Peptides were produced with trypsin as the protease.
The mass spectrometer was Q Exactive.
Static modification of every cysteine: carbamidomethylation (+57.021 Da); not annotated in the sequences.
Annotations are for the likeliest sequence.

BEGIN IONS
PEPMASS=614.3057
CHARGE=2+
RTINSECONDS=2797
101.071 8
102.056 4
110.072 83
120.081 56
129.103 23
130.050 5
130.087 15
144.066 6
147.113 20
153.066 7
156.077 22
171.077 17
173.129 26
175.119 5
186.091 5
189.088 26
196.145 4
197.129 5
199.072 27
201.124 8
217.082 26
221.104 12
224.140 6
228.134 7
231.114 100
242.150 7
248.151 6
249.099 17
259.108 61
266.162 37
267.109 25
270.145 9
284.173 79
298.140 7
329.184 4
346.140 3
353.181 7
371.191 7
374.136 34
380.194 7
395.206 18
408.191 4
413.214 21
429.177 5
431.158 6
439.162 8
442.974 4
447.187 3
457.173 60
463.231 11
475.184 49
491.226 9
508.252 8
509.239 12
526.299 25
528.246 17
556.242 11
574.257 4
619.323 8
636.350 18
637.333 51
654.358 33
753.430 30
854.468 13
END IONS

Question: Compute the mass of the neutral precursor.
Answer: 1226.597 Da, i.e. (m/z − 1.00728) × 2.

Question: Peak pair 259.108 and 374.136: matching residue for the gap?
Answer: The spacing of 115.028 matches aspartate (D), whose residue mass is 115.027.

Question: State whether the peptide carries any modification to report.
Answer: Yes. The peptide carries the following: cyclisation to pyroglutamate on the N-terminus.

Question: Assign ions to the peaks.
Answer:
- y1 +K, 147.113
- y2 +H, 284.173
- y3 +E, 413.214
- y4 +L, 526.299
- y5 +Q, 654.358
- y6 +V, 753.430
- y7 +T, 854.468
- b2 +[Gln->pyro-Glu]-QF, 259.108
- b3 +D, 374.136
- b4 +T, 475.184
- b5 +V, 574.257
- y1-H2O, 129.103
- y1-NH3, 130.087
- y2-H2O, 266.162
- y3-H2O, 395.206
- y5-H2O, 636.350
- y5-NH3, 637.333
- b4-H2O, 457.173
- b5-H2O, 556.242
- a2, 231.114
- a3, 346.140
- a4, 447.187
- int(TV-CO), 173.129
- int(DT-CO), 189.088
- int(DT-H2O), 199.072
- int(TV), 201.124
- int(DT), 217.082
- int(VQ), 228.134
- int(QL), 242.150
- int(EH-H2O), 249.099
- int(EH), 267.109
- int(TVQ), 329.184
- int(QLE-H2O), 353.181
- int(QLE), 371.191
- int(LEH), 380.194
- int(QLEH), 508.252
- imm. Q, 101.071
- imm. E, 102.056
- imm. H, 110.072
- imm. F, 120.081

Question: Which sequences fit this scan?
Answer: [Gln->pyro-Glu]-QFDTVQLEHK
Conf.: 0.99

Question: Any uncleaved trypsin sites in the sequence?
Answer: None were missed.

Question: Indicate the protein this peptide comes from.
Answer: 5'-nucleotidase, C-terminal domain protein (Modular protein) (FUT82_02800, A0A0B7GW18, Treponema phagedenis), residues 42 to 51.

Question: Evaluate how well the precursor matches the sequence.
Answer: Calculated m/z 614.3039 implies an error of +3.0 ppm.

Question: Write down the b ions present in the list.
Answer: b2, b3, b4 and b5.